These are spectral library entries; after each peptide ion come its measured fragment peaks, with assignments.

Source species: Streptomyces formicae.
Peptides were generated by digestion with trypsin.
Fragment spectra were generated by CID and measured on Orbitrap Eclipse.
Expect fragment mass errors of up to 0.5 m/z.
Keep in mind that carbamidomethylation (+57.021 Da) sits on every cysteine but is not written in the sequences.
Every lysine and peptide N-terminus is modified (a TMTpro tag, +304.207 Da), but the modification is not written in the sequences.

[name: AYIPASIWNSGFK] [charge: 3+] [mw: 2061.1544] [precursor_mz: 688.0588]
                m/z  relative abundance               label
              431.0                   9
              434.8                   9
              445.2                   9
              450.3                   9
              451.3                 100                  y1
              452.3                  20              y1 M+1
              491.3                   9
              501.9                  43            b7-H2O++
              502.4                  10
              504.3                   9
              508.4                  10
              510.9                  16                b7++
              513.3                  22
              521.7                  27                y6++
              565.7                  13
              570.9                  10
              574.3                  10
              578.3                  15                y7++
              580.2                   9
              582.0                   9
              598.3                  34                  y2
              603.9                  39                b8++
              614.3                  17
              631.4                  24
              632.1                  16
              635.4                  22
              638.8                  19
              639.3                  18
              647.9                  23
              652.5                  77                  b3
              653.1                  16
              653.5                  33
              655.4                  58                  y3
              656.5                  16              y3 M+1
              660.4                  18
              661.6                  18
              663.5                  30
              670.4                  95
              676.0                  23
              676.3                  22
              678.8                  35
              704.3                  47               b10++
              704.9                  30
              713.6                   9
              723.9                  32           b11-H2O++
              724.4                  21
              732.7                   9
              742.4                  25                  y4
              742.7                  12
              761.5                  23
              792.4                   9
              806.5                  37               b12++
              806.9                  36
              820.5                  10                  b5
              856.4                  22                  y5
              857.4                   8              y5 M+1
              870.6                   9
              889.5                  14
              907.5                  11                  b6
             1020.7                  47                  b7
             1021.6                  12              b7 M+1
             1025.5                  16
             1042.4                  14                  y6
             1206.7                   9                  b8
$$$$
Match probability: 99%

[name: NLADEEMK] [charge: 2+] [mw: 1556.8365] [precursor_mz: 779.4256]
                m/z  relative abundance               label
              305.2                   8
              388.3                   6
              411.2                   8
              412.2                   7
              419.2                  20                  b1
              451.3                  34                  y1
              452.3                   7              y1 M+1
              524.2                  15
              525.3                  36
              532.3                  20                  b2
              548.5                   7
              548.9                   9
              558.0                   7
              559.3                   8
              582.4                  40                  y2
              603.3                  27                  b3
              623.4                  13
              624.4                  32
              682.5                   7
              701.6                   7
              711.3                  24                  y3
              715.8                   7
              718.4                  89                  b4
              720.9                  16
              734.8                  10
              735.5                  12
              744.4                  31
              749.4                   9
              761.4                  41
              761.8                  31
              762.4                  29
              762.8                  10
              765.5                  11
              770.4                  50     precursor-H2O++
              770.9                  48
              822.3                   9
              840.5                  84                  y4
              841.2                  10
              847.4                  28                  b5
              953.6                  10
              954.4                  10
              955.4                  34                  y5
              976.5                  39                  b6
              999.7                   8
             1026.5                  36                  y6
             1088.8                   6
             1107.5                  50                  b7
             1108.5                   9              b7 M+1
             1125.4                   7
             1139.6                  33                  y7
             1253.7                  13
             1328.7                  34
             1382.6                   6
             1384.6                   7
             1385.6                   7
             1396.7                  20
             1397.6                  74
             1398.7                  41
             1399.8                  39
             1400.7                  52
             1401.7                  94
             1402.7                 100
             1403.6                  38
             1430.8                   7
$$$$
Match probability: 99%

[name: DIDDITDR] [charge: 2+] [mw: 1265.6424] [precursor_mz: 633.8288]
                m/z  relative abundance               label
              288.2                  11
              360.1                  24
              361.1                  10
              420.2                  28                  b1
              454.3                  87
              504.3                  94                  y4
              505.3                  13
              518.3                  11
              541.3                  13
              551.2                  16
              567.2                  28
              567.9                  17
              575.2                  12
              576.3                  15
              576.8                  16
              577.2                  17
              581.1                  30
              581.5                  15
              583.7                  15
              588.2                  13
              589.1                  15
              590.2                  14
              597.4                  12
              598.2                  17
              598.9                  70
              601.3                  20              y5-H2O
              602.3                  11
              602.9                  11
              603.5                  13
              606.2                  10
              607.3                  22
              611.7                  29
              616.1                  96
              617.2                  32
              619.3                  80                  y5
              619.9                  11
              621.8                  22
              624.8                  85     precursor-H2O++
              625.4                  33
              648.4                  63                  b3
              701.9                  10
              763.5                 100                  b4
              785.0                  11
              791.2                  14
              792.6                  20
              793.3                  12
              806.4                  26
              813.4                  46
              847.4                  34                  y7
              864.4                  19
              876.5                  14                  b5
              906.5                  15
              907.5                  40
             1039.5                  13
             1092.6                  66                  b7
             1093.5                  14              b7 M+1
             1105.6                  15
             1106.5                  29
             1107.5                  12
             1108.5                  16
             1109.5                  24
             1110.6                  22
             1111.5                  37
             1112.5                  26
$$$$
Match probability: 99%

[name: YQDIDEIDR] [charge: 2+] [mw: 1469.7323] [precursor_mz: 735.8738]
                m/z  relative abundance               label
              361.2                   7
              391.2                   6
              403.2                   7                  y3
              417.2                   8
              418.1                   4
              445.2                  24
              446.1                  10
              468.2                  10                  b1
              513.2                   6
              513.8                   7
              514.2                  10              y4-H2O
              532.3                  47                  y4
              533.3                   4              y4 M+1
              559.2                  64
              560.2                  44
              596.4                   4                  b2
              647.3                   3                  y5
              656.3                   7
              657.4                   8
              699.4                   4
              710.4                   6
              711.4                  60                  b3
              712.1                   4
              713.8                   3
              714.8                   4
              717.8                  10
              718.3                   4
              726.4                   4
              727.0                  16     precursor-H2O++
              727.5                  10
              743.4                  38
              744.3                  34
              745.4                   4
              760.4                  44                  y6
              761.3                   3              y6 M+1
              824.3                   4
              824.6                   6
              911.5                  62
              912.5                 100
              913.3                   8
              939.4                  54                  b5
              940.2                   4
             1003.4                   8                  y8
             1025.5                   3
             1026.3                   4
             1026.7                   8
             1068.5                  18                  b6
             1069.5                   3              b6 M+1
             1110.5                   7
             1181.6                   7                  b7
             1241.5                   8
             1296.7                  41                  b8
             1297.7                   6              b8 M+1
             1309.5                   5
             1310.6                  22
             1311.5                   7
             1311.9                   4
             1312.7                  10
             1313.6                  24
             1314.6                  22
             1314.9                   3
             1315.6                  29
             1316.6                  20
             1317.8                   3
$$$$
Match probability: 99%

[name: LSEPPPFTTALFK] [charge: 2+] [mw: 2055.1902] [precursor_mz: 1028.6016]
                m/z  relative abundance               label
              390.3                   2                  a1
              418.3                   9                  b1
              451.3                   8                  y1
              505.3                   6                  b2
              598.4                   9                  y2
              606.4                   6                  a3
              616.4                   6              b3-H2O
              634.0                   2
              634.4                  39                  b3
              635.1                   2
              635.5                   2
              664.4                   2
              711.7                  19               y10++
              712.4                   6
              722.8                   2
              731.4                   4                  b4
              782.5                   4                  y4
              819.9                   4               y12++
              820.5                   5
              825.5                   3
              828.4                   2
              883.5                   4                  y5
              914.0                   2
              955.0                   3
              955.5                   2
              968.1                   4
              968.6                   3
              972.5                   2
              984.6                   4                  y6
              993.5                   3
              994.0                   2
             1006.6                   3
             1010.6                   2
             1019.6                   2
             1072.5                   2                  b7
             1173.8                   2
             1228.8                   5                  y8
             1274.7                   2                  b9
             1325.8                  10                  y9
             1326.7                   2              y9 M+1
             1345.8                   5                 b10
             1404.9                   3             y10-H2O
             1418.7                   2
             1422.8                 100                 y10
             1423.8                  20             y10 M+1
             1444.8                   3
             1445.9                   2
             1446.7                   2
             1458.8                   8                 b11
             1459.8                   2             b11 M+1
             1533.9                   3             y11-H2O
             1551.8                   4                 y11
             1605.8                   7                 b12
             1638.9                  14                 y12
             1639.9                   4             y12 M+1
             1827.1                   1
             1895.1                   3
             1896.0                  13
             1897.0                   4
             1898.0                   2
             1899.0                   4
             1900.1                   5
             1901.1                   7
             1902.0                   3
$$$$
Match probability: 99%